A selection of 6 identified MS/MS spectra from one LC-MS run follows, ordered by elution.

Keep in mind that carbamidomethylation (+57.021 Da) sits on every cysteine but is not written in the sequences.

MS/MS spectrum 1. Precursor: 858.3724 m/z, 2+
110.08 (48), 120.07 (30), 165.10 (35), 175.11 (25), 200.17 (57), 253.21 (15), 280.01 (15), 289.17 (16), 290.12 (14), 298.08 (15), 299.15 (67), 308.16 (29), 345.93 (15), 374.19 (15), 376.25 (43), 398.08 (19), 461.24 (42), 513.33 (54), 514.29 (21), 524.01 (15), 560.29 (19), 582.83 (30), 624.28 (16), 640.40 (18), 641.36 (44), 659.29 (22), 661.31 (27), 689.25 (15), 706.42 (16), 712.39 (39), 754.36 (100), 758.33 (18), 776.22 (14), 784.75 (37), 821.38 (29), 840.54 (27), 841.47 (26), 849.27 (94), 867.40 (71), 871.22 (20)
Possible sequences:
* FCEDHCILQHSNR | very high, 99%
Mods: only the fixed ones | Precursor error: -0.1 ppm
Marked peaks: 110.08 (H immonium) | 175.11 (y1) | 280.01 (a2) | 289.17 (y2) | 308.16 (b2) | 376.25 (y3) | 513.33 (y4) | 582.83 (y9++) | 624.28 (y5-NH3) | 640.40 (y10++) | 641.36 (y5) | 661.31 (a5) | 689.25 (b5) | 754.36 (y6) | 784.75 (y12++) | 867.40 (y7)

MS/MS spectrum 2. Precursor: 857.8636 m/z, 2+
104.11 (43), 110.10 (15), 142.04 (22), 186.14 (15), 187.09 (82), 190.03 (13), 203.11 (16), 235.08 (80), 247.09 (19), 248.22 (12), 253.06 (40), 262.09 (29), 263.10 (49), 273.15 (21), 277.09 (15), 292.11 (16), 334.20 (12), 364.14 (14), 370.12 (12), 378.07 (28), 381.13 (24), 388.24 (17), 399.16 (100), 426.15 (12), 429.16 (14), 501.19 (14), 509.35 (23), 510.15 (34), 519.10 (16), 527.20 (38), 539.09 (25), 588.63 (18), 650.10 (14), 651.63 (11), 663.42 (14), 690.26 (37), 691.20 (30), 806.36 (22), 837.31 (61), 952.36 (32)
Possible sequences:
* MMDSGQIDFYQHDK | very high, 99%
Mods: none | Precursor error: -0.0 ppm
Marked peaks: 110.10 (H immonium) | 235.08 (a2) | 262.09 (y2) | 263.10 (b2) | 378.07 (b3) | 381.13 (y3-H2O) | 399.16 (y3) | 510.15 (y4-NH3) | 527.20 (y4) | 650.10 (b6) | 690.26 (y5) | 837.31 (y6) | 952.36 (y7)

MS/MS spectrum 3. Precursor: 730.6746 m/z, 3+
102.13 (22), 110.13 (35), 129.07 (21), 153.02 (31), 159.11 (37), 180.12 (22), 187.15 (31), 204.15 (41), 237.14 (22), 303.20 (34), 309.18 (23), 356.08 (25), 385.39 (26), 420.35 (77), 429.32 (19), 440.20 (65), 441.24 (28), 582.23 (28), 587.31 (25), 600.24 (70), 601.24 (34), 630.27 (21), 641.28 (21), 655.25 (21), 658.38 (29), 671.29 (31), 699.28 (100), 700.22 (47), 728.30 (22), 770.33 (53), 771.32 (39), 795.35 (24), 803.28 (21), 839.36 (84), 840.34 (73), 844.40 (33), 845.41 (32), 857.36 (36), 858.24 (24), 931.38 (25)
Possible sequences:
* QKENDTQIFNDSAVDNHSK | high, 90%
Mods: none | Precursor error: +1.6 ppm
Marked peaks: 110.13 (H immonium) | 129.07 (y1-H2O or b2++) | 429.32 (y8++) | 582.23 (y5-H2O) | 587.31 (a5) | 600.24 (y5) | 601.24 (y5 13C) | 658.38 (b11-H2O++) | 699.28 (y6) | 700.22 (y6 13C) | 770.33 (y7) | 844.40 (b7) | 857.36 (y8) | 858.24 (y8 13C)

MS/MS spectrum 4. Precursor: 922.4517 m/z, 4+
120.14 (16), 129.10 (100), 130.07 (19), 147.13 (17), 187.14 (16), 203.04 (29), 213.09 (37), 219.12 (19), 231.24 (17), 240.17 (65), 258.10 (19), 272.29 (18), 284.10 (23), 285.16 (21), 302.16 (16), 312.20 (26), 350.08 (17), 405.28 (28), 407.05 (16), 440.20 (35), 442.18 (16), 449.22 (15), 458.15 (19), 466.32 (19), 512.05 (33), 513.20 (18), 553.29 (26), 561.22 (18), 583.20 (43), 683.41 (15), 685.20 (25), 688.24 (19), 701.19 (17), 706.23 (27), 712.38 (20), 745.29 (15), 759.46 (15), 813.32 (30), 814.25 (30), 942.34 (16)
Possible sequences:
* EKFAMVAPDVQIEDGKGTILISSEEGETEANNHK | high, 90%
Mods: none | Precursor error: -0.1 ppm
Marked peaks: 120.14 (F immonium) | 129.10 (y1-H2O) | 147.13 (y1) | 203.04 (b3++) | 240.17 (b2-H2O) | 258.10 (b2) | 284.10 (y2) | 405.28 (b3) | 458.15 (b4-H2O) | 512.05 (y4) | 583.20 (y5) | 688.24 (b6-H2O) | 706.23 (b6) | 712.38 (y6) | 813.32 (y7) | 942.34 (y8)

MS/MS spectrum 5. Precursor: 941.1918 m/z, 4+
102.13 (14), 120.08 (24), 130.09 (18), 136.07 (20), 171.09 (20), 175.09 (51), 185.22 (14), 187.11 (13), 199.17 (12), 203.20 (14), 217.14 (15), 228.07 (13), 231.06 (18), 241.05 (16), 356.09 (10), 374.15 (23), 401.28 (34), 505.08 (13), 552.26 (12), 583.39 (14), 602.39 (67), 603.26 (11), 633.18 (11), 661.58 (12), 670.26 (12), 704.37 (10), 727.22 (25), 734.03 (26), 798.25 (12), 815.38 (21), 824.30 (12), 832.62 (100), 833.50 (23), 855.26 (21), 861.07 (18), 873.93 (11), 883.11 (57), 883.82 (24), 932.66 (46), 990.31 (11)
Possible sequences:
* EEDMTKVEFETSEEVDVTPTFDTMGLREDLLR | high, 90%
Mods: none | Precursor error: +1.2 ppm
Marked peaks: 102.13 (a1) | 120.08 (F immonium) | 130.09 (b2++) | 175.09 (y1) | 231.06 (a2) | 241.05 (b2-H2O) | 356.09 (b3-H2O) | 374.15 (b3) | 401.28 (y3) | 505.08 (b4) | 602.39 (y10++) | 670.26 (b11++) | 815.38 (b7-H2O) | 832.62 (y14++) | 883.11 (y15++) | 932.66 (y16++) | 990.31 (y17++ or b17-H2O++)

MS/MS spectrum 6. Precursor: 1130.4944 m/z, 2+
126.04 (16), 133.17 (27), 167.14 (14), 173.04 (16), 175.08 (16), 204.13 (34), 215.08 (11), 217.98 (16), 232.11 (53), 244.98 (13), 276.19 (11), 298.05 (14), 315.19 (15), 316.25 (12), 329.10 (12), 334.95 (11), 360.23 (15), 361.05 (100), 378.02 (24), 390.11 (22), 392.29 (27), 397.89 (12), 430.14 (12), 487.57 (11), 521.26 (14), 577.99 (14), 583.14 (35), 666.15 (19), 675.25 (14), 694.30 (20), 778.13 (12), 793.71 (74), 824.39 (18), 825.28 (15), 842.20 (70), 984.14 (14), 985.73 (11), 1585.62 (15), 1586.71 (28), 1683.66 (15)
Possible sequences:
* CAECGPPPFFLCLQCFTR | very high, 99%
Mods: only the fixed ones | Precursor error: +0.4 ppm
Marked peaks: 133.17 (a1) | 175.08 (y1) | 204.13 (a2) | 232.11 (b2) | 276.19 (y2) | 361.05 (b3) | 521.26 (b4) | 577.99 (b5) | 583.14 (y4) | 675.25 (b6) | 694.30 (y5-NH3) | 793.71 (y12++) | 824.39 (y6) | 842.20 (y13++) | 984.14 (y7) | 1585.62 (y12)

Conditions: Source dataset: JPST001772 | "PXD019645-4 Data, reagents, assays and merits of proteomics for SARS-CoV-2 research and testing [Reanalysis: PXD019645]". Spectral libraries for DIA and PRM assays of viral proteins were also generated. The proteins had been digested by trypsin. MS/MS acquired on Orbitrap Fusion Lumos. Fragment m/z values are accurate only to about 0.5.